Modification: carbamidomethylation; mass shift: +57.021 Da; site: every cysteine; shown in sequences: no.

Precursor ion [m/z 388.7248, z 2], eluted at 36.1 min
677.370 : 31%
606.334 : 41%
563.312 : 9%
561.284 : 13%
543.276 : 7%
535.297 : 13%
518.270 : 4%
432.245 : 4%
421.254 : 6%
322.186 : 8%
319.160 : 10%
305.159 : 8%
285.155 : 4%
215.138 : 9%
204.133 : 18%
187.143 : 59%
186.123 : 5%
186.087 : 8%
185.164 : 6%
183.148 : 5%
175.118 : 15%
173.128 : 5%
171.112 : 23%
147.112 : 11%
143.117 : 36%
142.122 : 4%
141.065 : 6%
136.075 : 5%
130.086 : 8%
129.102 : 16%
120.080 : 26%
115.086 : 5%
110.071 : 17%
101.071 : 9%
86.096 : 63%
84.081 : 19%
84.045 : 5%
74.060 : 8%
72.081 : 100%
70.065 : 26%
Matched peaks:
y1 +R 175.118
y2 +F 322.186
y3 +V 421.254
y4 +N 535.297
y5 +A 606.334
y6 +A 677.370
b2 +VA 171.112
y2-NH3 305.159
y4-NH3 518.270
a2 143.117
int(AN) 186.087
int(ANV) 285.155
Imm-V 72.081
Imm-F 120.080
Possible identities: {"VAANVFR": "99%"}
Elemental formula: C35H57N11O9 | Theoretical neutral mass: 775.4341 Da | Precursor mass error: +1.3 ppm | Backbone bonds with an ion: 6 of 6 | Stretches of unproven order: none

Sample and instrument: Sample organism: Mytilus edulis. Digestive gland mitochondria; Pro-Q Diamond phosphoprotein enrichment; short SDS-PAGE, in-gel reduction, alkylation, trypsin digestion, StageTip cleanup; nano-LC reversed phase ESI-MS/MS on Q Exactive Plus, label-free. Sample details: material: digestive gland mitochondria; extract: phosphoprotein enrichment; treatment: hypoxia-reoxygenation (10 min anoxia, 15 min reoxygenation). The proteins had been digested by trypsin.